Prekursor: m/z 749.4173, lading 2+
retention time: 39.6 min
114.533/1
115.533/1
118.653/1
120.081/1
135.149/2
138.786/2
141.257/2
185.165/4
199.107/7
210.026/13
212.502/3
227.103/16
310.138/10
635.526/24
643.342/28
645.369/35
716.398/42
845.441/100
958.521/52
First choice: IVPETIEAAGATAVR, 90%
PTMs: none; Molecular formula: C65H112N18O22; Calculated monoisotopic mass: 1496.8199 Da; Precursor error: +0.1 ppm; Intensity explained: 82%; Bond coverage: 5 of 14; Organism: Clavibacter nebraskensis; Order not shown by the fragments: I1-V2, P3-T5, A9-R15
Marked peaks:
y9+	845.441
y10+	958.521
y8+	716.398
y7+	645.369
y13++	643.342
int(PE)	227.103
int(PE-CO)	199.107
a2+	185.165

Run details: Source species: Clavibacter nebraskensis NCPPB 2581. Protein cleavage by trypsin. Acquisition was done on Q Exactive.